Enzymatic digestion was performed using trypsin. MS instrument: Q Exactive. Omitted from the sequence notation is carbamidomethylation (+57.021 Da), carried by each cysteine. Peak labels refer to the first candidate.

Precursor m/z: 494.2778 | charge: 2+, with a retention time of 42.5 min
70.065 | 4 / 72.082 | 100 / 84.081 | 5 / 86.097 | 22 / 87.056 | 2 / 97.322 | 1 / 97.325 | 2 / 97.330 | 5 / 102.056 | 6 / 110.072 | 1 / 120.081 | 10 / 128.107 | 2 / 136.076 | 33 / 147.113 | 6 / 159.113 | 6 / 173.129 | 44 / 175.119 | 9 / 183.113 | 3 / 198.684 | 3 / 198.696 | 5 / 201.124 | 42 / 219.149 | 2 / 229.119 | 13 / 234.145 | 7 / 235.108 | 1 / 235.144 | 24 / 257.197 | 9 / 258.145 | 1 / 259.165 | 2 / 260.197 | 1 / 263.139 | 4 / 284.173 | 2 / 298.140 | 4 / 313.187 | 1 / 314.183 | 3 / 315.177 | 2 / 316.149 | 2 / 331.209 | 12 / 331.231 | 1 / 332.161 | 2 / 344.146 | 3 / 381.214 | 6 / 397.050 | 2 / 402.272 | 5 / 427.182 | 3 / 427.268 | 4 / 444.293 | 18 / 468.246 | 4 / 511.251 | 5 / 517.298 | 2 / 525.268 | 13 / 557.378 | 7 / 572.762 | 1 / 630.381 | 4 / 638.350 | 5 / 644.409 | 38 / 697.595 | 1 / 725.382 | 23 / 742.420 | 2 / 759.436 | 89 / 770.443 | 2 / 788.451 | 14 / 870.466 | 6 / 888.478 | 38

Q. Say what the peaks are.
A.
72.08	immonium V
759.44	y(7)
201.12	a(2)
644.41	y(6)
888.48	y(8)
86.10	immonium L/I
444.29	y(4)
229.12	b(2)
331.21	y(3)
175.12	y(1)
557.38	y(5)
102.06	immonium E
870.47	y(8)-H2O
427.27	y(4)-NH3
344.15	b(3)
314.18	y(3)-NH3
316.15	a(3)

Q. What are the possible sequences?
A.
#1 VEDSLLGVR	0.99
Probable co-eluting peptide: VYSIGSFSK, 2+, precursor 494.26. Ions: y(1) 147.11, y(2) 234.15, b(2) 263.14, y(3) 381.21, y(4) 468.25, y(5) 525.27, y(6) 638.35, y(7) 725.38